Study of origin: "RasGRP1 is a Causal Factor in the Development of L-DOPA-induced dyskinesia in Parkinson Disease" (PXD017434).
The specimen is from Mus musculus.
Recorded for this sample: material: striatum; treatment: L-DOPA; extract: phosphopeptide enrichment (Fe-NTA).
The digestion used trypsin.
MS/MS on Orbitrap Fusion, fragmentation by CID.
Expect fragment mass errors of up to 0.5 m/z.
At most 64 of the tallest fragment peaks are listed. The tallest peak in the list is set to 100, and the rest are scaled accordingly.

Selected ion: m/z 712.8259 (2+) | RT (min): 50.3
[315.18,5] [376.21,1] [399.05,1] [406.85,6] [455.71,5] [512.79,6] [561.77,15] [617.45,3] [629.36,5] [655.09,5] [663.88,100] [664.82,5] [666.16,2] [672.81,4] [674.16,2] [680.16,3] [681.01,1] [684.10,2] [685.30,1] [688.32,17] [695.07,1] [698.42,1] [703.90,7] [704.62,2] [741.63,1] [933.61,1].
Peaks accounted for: 663.88: precursor-98^2 | 561.77: y7^2 | 703.90: precursor-18^2 | 512.79: y7-98^2 | 406.85: y5-98^2 | 455.71: y5^2 | 617.45: y8-18^2
Rank 1: [Acetyl]-MEPDNS[Phospho]PRK[TMT6plex] [high]
Theoretical neutral mass: 1423.6370 Da | Backbone bonds with an ion: 2 of 8 | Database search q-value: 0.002 | Protein's organism: Mus musculus | Measured neutral mass: 1423.637 Da